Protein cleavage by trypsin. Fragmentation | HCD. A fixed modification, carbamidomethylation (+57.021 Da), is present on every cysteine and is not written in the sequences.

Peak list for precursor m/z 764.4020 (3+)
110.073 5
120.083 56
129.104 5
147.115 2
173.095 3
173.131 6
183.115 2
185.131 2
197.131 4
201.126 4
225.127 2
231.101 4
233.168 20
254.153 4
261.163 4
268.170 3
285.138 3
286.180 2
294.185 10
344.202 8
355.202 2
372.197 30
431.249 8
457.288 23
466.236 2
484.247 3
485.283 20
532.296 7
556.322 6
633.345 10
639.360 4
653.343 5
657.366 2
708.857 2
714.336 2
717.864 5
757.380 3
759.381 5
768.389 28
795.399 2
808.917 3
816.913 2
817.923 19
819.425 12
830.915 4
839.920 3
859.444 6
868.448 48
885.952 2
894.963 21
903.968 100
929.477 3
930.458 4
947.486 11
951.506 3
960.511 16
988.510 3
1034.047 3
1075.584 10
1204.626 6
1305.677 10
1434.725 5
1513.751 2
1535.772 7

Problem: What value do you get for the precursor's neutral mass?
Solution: Subtract 1.00728 from the m/z and multiply the result by 3: 2290.184 Da.

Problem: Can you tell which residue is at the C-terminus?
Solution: Lysine, K.

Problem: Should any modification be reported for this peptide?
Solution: Yes, record cyclisation to pyroglutamate on the N-terminus.

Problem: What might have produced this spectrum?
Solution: [Gln->pyro-Glu]-QLFIATVTETEKQWTTHFK - 99%

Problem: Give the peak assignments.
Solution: 110.073 (H immonium); 120.083 (F immonium); 129.104 (y1-H2O); 147.115 (y1); 173.095 (internal AT); 173.131 (internal TV-CO); 183.115 (internal TV-H2O); 185.131 (internal IA); 197.131 (a2); 201.126 (internal TV); 225.127 (b2); 231.101 (internal TE); 233.168 (internal LF-CO); 261.163 (internal LF); 268.170 (internal IAT-H2O); 285.138 (internal HF); 286.180 (internal IAT); 294.185 (y2); 344.202 (a3); 372.197 (b3); 431.249 (y3); 457.288 (a4); 485.283 (b4); 532.296 (y4); 556.322 (b5); 633.345 (y5); 639.360 (b6-H2O); 653.343 (y10 2+); 657.366 (b6); 708.857 (y11-H2O 2+); 717.864 (y11 2+); 759.381 (y12-H2O 2+); 768.389 (y12 2+); 808.917 (y13-H2O 2+); 817.923 (y13 2+); 819.425 (y6); 859.444 (y14-H2O 2+); 868.448 (y14 2+); 894.963 (y15-H2O 2+); 903.968 (y15 2+); 929.477 (y7-H2O); 930.458 (y7-NH3); 947.486 (y7); 951.506 (y16-H2O 2+); 960.511 (y16 2+); 1034.047 (y17 2+); 1075.584 (y8); 1204.626 (y9); 1305.677 (y10); 1434.725 (y11); 1535.772 (y12)

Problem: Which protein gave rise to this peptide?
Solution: Zinc-regulated GTPase metalloprotein activator 1E (ZNG1E, Q5RIA9), residues 371 to 389; number of other genes with the same peptide: 3.